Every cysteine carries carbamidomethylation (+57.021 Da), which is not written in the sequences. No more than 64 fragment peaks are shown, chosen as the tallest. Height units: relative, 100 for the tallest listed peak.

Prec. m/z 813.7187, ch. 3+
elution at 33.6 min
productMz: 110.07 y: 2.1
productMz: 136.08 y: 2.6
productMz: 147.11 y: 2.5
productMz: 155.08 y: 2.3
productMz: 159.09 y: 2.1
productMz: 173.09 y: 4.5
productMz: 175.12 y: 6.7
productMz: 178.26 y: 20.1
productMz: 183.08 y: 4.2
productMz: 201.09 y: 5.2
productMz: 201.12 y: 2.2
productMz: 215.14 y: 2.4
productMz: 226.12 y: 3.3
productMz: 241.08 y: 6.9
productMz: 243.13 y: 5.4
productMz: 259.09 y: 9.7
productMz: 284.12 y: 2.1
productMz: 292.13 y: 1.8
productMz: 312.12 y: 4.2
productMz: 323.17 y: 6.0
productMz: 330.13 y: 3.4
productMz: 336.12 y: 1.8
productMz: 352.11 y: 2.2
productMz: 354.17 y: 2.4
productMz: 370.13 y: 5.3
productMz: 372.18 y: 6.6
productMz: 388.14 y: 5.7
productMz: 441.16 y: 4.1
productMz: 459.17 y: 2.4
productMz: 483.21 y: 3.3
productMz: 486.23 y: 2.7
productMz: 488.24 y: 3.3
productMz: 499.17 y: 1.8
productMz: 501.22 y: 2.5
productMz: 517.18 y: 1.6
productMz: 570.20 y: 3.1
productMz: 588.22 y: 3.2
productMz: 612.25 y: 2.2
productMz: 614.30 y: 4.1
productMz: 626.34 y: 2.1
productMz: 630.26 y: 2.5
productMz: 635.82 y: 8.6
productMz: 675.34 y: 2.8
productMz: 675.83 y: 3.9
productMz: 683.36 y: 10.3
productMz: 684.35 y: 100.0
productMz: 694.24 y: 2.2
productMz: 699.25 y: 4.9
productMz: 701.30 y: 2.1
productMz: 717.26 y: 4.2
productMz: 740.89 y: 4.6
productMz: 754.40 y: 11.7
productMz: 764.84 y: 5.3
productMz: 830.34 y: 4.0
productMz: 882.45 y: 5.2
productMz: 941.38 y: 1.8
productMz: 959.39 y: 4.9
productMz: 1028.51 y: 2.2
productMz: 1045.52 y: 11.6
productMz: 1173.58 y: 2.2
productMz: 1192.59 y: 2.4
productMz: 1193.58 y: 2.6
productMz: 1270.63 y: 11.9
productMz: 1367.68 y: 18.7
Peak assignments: 175.12 y1 | 626.34 y6 | 683.36 y7 | 754.40 y8 | 882.45 y9 | 1045.52 y10 | 1173.58 y11 | 1270.63 y12 | 635.82 y12(2+) | 1367.68 y13 | 684.35 y13(2+) | 740.89 y14(2+) | 201.09 b2 | 330.13 b3 | 459.17 b4 | 588.22 b5 | 717.26 b6 | 830.34 b7 | 959.39 b8 | 675.34 y13-H2O(2+) | 675.83 y13-NH3(2+) | 183.08 b2-H2O | 312.12 b3-H2O | 441.16 b4-H2O | 570.20 b5-H2O | 699.25 b6-H2O | 941.38 b8-H2O | 173.09 a2 | 215.14 int(EL-CO) | 226.12 int(PQ) | 241.08 int(EE-H2O) | 243.13 int(EL) | 259.09 int(EE) | 292.13 int(QY) | 323.17 int(PPQ) | 354.17 int(EEL-H2O) | 370.13 int(EEE-H2O) | 372.18 int(EEL) | 388.14 int(EEE) | 486.23 int(PPQY) | 501.22 int(EEEL) | 517.18 int(EEEE) | 614.30 int(PPQYQ) | 110.07 imm H | 136.08 imm Y
Suggested sequence: EAEEEELEIPPQYQAGGSGIHR, probability 0.99
Molecular formula: C104H159N29O39; Error: -0.3 ppm; Matched intensity: 83%; Bond coverage: 16 of 21; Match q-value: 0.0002; Protein: RRP12-like protein (RRP12, Q5JTH9); Residues: 1200-1221; Species: Homo sapiens

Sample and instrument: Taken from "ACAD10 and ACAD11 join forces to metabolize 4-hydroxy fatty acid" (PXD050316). Organism of origin: Homo sapiens. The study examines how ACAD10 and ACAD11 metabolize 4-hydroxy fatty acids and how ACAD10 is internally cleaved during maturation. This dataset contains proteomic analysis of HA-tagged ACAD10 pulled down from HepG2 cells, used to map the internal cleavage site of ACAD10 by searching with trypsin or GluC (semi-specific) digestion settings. The sample: material: cell lysate affinity pull-down; extract: anti-HA pull-down. Protease used: trypsin. MS/MS on Orbitrap Fusion Lumos, fragmentation by HCD.